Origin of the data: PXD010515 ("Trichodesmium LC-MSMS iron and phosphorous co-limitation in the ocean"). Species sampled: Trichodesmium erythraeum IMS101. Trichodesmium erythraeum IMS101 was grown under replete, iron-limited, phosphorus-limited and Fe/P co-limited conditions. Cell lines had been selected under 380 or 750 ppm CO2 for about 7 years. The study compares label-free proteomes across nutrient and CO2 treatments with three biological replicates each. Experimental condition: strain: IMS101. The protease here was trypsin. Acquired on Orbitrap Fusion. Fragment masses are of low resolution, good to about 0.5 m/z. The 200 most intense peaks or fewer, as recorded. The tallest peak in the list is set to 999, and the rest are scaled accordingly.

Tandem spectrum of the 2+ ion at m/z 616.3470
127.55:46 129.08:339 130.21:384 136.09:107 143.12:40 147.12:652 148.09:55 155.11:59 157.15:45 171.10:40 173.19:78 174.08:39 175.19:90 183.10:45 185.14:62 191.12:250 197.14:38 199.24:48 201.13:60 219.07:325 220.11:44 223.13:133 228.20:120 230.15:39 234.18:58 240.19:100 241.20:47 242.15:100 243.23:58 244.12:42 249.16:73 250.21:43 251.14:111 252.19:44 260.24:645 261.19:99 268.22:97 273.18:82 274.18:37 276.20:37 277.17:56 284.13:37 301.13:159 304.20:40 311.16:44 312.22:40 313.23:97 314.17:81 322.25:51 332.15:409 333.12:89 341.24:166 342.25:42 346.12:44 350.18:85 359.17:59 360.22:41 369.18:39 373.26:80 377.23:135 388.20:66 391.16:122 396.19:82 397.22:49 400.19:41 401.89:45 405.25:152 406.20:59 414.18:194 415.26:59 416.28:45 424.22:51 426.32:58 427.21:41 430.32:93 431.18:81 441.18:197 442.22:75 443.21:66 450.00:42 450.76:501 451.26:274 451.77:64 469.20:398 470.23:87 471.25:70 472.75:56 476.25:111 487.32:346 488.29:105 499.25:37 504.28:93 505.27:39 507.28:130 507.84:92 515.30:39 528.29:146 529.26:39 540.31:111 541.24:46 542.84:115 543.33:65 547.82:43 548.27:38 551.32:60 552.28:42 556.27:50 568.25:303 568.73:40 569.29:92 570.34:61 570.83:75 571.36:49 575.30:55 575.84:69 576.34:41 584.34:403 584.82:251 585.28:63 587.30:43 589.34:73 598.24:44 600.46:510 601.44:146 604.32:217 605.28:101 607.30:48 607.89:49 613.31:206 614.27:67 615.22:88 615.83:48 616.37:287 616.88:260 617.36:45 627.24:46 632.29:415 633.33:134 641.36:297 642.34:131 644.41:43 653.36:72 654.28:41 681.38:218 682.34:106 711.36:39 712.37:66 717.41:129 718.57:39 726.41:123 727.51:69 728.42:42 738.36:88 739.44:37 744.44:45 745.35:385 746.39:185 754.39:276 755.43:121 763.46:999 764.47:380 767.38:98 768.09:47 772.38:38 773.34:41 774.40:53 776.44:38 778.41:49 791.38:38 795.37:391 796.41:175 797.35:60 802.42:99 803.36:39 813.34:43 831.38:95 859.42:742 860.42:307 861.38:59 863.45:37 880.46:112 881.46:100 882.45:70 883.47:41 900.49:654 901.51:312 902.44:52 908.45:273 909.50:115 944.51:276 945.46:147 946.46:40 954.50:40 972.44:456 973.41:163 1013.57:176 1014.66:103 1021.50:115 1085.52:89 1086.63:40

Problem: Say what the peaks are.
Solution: 147.12 y1, 260.24 y2, 373.26 y3, 430.32 y4, 487.32 y5, 600.46 y6, 763.46 y7, 900.49 y8, 450.76 y8++, 1013.57 y9, 507.28 y9++, 542.84 y10++, 219.07 b2, 332.15 b3, 469.20 b4, 632.29 b5, 745.35 b6, 802.42 b7, 859.42 b8, 972.44 b9, 1085.52 b10, 129.08 y1-H2O, 242.15 y2-H2O, 201.13 b2-H2O, 451.26 b4-H2O, 954.50 b9-H2O, 191.12 a2, 304.20 a3, 441.18 a4, 136.09 Imm-Y, 470.23 b4 isotope, 488.29 y5 isotope, 601.44 y6 isotope, 633.33 b5 isotope, 764.47 y7 isotope, 803.36 b7 isotope, 860.42 b8 isotope, 901.51 y8 isotope, 973.41 b9 isotope, 1014.66 y9 isotope, 1086.63 b10 isotope

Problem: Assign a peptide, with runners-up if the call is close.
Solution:
1) M[+15.9949]ALHYIGGILK (confident)

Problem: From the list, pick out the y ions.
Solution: y1, y2, y3, y4, y5, y6, y7, y8, y9 and y10.

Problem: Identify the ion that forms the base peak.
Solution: m/z 763.46 represents y7, namely the last 7 residues (YIGGILK), charge 1+.